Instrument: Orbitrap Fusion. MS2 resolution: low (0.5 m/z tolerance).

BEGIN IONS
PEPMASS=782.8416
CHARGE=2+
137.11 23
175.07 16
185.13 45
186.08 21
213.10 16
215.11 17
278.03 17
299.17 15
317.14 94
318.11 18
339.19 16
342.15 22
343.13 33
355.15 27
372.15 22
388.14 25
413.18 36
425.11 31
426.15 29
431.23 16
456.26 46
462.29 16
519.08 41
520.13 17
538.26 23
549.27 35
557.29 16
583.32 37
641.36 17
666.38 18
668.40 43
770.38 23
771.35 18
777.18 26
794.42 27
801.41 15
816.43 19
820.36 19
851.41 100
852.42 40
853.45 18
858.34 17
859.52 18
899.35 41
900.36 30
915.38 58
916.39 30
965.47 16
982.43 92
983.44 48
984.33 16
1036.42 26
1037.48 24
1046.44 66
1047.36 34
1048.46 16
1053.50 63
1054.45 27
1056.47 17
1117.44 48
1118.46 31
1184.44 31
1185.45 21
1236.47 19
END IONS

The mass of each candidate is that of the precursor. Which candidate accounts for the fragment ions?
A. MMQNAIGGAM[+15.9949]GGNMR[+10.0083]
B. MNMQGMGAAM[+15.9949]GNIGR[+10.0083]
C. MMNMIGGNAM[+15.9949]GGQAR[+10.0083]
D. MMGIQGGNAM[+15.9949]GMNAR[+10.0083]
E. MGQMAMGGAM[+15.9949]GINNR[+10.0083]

The peptide is MGQMAMGGAM[+15.9949]GINNR[+10.0083] (E). Matched b and y ions stand at 1 for A, 2 for B, 1 for C, 1 for D and 12 for E.

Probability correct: 95%
What each peak is: 185.13 y1 | 299.17 y2 | 413.18 y3 | 583.32 y5 | 801.41 y7 | 858.34 y8 | 915.38 y9 | 1046.44 y10 | 1117.44 y11 | 317.14 b3 | 519.08 b5 | 982.43 b10 | 431.23 b4-NH3 | 520.13 b5 isotope | 916.39 y9 isotope | 983.44 b10 isotope | 1047.36 y10 isotope | 1118.46 y11 isotope